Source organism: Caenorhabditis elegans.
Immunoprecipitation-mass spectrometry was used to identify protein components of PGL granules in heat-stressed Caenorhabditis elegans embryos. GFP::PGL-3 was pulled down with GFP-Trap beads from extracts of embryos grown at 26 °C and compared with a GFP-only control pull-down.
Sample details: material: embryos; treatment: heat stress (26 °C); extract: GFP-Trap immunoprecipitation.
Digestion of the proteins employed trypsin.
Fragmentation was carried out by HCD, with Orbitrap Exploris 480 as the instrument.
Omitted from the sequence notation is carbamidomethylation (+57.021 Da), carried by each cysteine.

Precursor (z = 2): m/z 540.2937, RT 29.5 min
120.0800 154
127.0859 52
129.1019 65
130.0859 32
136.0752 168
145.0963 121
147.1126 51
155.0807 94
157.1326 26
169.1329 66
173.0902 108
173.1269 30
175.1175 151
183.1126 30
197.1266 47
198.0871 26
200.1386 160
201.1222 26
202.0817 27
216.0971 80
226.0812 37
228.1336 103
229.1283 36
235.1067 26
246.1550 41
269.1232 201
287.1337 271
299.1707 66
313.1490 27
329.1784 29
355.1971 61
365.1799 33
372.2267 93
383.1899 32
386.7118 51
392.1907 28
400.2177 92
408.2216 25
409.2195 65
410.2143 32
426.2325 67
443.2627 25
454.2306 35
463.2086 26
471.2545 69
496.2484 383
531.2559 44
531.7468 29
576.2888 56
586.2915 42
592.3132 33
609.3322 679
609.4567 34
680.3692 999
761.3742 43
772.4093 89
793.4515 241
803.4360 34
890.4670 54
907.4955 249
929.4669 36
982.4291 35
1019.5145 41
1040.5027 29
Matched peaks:
175.1175 → y1+ +R
246.1550 → y2+ +A
409.2195 → y3+ +Y
496.2484 → y4+ +S
609.3322 → y5+ +I
680.3692 → y6+ +A
793.4515 → y7+ +L
907.4955 → y8+ +N
173.0902 → b2+ +AT
287.1337 → b3+ +N
400.2177 → b4+ +L
471.2545 → b5+ +A
229.1283 → y2-NH3+
392.1907 → y3-NH3+
890.4670 → y8-NH3+
155.0807 → b2-H2O+
269.1232 → b3-H2O+
383.1899 → b4-NH3+
454.2306 → b5-NH3+
145.0963 → a2+
443.2627 → a5+
173.1269 → int IS-CO
183.1126 → int IS-H2O
198.0871 → int TN-H2O
200.1386 → int NL-CO
201.1222 → int IS
216.0971 → int TN
228.1336 → int NL
235.1067 → int YA
299.1707 → int NLA
329.1784 → int TNL
136.0752 → Y immonium
Possible peptides:
1. ATNLAISYAR | 99%
Mods: none; Theoretical neutral mass: 1078.5771 Da; Backbone bonds with an ion: 8 of 9; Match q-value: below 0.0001; Organism: Caenorhabditis elegans; Observed mass: 1078.573 Da; Order taken from the database: A1-T2